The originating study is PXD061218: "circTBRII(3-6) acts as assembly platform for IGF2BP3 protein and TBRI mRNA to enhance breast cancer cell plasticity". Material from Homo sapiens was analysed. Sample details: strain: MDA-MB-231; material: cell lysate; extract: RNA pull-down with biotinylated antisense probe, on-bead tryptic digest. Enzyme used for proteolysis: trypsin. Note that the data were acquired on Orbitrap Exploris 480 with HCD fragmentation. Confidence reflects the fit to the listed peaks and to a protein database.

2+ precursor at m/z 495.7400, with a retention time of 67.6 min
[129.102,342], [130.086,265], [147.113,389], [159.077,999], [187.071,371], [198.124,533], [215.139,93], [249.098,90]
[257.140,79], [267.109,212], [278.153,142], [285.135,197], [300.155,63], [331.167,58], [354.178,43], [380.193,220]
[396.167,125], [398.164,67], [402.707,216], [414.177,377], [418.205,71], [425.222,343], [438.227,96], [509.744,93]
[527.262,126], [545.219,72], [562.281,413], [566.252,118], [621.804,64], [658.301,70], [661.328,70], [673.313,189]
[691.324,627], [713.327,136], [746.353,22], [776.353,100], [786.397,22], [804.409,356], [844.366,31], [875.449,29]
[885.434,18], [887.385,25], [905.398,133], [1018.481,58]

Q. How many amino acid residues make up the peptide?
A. It contains 8 residues.

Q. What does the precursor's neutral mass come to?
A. M = (m/z − 1.00728) × 2 = 989.465 Da.

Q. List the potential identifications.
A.
1. DAIEHFMK, probability 99%

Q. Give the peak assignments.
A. y1 at 147.113 | y2 at 278.153 | y3 at 425.222 | y4 at 562.281 | y5 at 691.324 | y6 at 804.409 | y6²⁺ at 402.707 | y7 at 875.449 | y7²⁺ at 438.227 | b2 at 187.071 | b3 at 300.155 | b5 at 566.252 | b6 at 713.327 | b7 at 844.366 | y1-H2O at 129.102 | y1-NH3 at 130.086 | y5-H2O at 673.313 | y6-H2O at 786.397 | a2 at 159.077 | int. EH-H2O at 249.098 | int. HF-CO at 257.140 | int. EH at 267.109 | int. HF at 285.135 | int. IEH at 380.193 | int. EHF-H2O at 396.167 | int. EHF at 414.177 | int. IEHF at 527.262 | int. EHFM at 545.219

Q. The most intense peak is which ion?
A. The peak at m/z 159.077 is assigned to a2, which represents the first 2 residues (DA), charge 1+, minus CO.